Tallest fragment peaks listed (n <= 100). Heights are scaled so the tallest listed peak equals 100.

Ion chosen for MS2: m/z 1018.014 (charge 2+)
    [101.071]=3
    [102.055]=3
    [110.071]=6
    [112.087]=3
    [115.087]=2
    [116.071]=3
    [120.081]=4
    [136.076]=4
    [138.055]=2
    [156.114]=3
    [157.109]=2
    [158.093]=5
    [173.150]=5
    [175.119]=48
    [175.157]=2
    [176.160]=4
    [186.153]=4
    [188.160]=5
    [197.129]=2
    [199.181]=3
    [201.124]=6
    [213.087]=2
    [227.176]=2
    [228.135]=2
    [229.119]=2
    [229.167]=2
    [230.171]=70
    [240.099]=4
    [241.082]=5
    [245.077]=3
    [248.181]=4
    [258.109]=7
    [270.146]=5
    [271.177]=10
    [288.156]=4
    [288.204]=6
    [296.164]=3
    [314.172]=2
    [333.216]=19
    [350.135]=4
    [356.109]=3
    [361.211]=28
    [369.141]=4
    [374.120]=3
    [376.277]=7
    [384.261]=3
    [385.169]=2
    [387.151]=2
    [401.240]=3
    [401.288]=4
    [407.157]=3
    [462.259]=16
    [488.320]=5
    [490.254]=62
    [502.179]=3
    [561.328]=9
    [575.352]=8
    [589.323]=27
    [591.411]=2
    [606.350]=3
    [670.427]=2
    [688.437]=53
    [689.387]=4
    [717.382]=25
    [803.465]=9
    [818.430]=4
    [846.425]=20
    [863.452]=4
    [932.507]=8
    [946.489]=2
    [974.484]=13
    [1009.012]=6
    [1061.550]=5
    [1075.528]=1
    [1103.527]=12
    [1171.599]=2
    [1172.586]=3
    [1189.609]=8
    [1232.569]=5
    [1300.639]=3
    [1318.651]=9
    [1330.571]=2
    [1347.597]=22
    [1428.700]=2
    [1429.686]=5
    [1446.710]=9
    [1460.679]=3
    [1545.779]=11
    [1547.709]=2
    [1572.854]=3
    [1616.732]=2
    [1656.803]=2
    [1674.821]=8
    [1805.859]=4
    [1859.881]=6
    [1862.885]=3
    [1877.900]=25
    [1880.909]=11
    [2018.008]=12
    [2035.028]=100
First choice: (+229.16)-MEVQEQEEDISSLIR
P(correct): 0.99
PTMs: a TMT 6/10/11-plex tag on the N-terminus
Formula: C82[13C]4H144N21[15N]O32S
Explained intensity: 83%
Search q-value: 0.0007
Species: Homo sapiens
Neutral mass: 2034.013 Da
Order taken from the database: none
Assigned peaks: {"175.12": "y1", "288.20": "y2", "401.29": "y3", "488.32": "y4", "575.35": "y5", "688.44": "y6", "803.47": "y7", "932.51": "y8", "1061.55": "y9", "1189.61": "y10", "1318.65": "y11", "1446.71": "y12", "1545.78": "y13", "1674.82": "y14", "361.21": "b1", "490.25": "b2", "589.32": "b3", "717.38": "b4", "846.43": "b5", "974.48": "b6", "1103.53": "b7", "1232.57": "b8", "1347.60": "b9", "1460.68": "b10", "1547.71": "b11", "157.11": "y1-H2O", "158.09": "y1-NH3", "271.18": "y2-NH3", "384.26": "y3-NH3", "670.43": "y6-H2O", "1171.60": "y10-H2O", "1172.59": "y10-NH3", "1300.64": "y11-H2O", "1428.70": "y12-H2O", "1429.69": "y12-NH3", "1656.80": "y14-H2O", "1330.57": "b9-NH3", "1616.73": "b12-H2O", "333.22": "a1", "462.26": "a2", "561.33": "a3", "689.39": "a4", "818.43": "a5", "946.49": "a6", "1075.53": "a7", "1009.01": "p-H2O 2+", "2035.03": "p", "199.18": "internal LI-CO", "201.12": "internal IS", "227.18": "internal LI", "228.14": "internal VQ", "229.12": "internal EV", "240.10": "internal QE-H2O", "245.08": "internal ED", "258.11": "internal QE", "270.15": "internal ISS-H2O", "288.16": "internal ISS", "356.11": "internal EED-H2O", "369.14": "internal EQE-H2O", "374.12": "internal EED", "387.15": "internal EQE", "401.24": "internal ISSL", "502.18": "internal QEED", "101.07": "imm Q", "102.06": "imm E", "112.09": "imm R-NH3", "230.17": "intact tag"}

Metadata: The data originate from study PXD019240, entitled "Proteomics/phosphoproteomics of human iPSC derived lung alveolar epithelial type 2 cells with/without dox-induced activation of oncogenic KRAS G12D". The biological material was derived from Homo sapiens. Conditions of this sample: strain: iPSC line with NKX2-1 GFP and SFTPC tdTomato reporters; material: iPSC-derived alveolar epithelial type 2 cells; genotype: doxycycline-inducible KRAS G12D in AAVS1; extract: whole proteome; tmt mix: doxycycline vs vehicle. Proteins were digested with trypsin. Spectra from Q Exactive HF-X. Charge deconvolution was applied to those fragments whose charge was readable.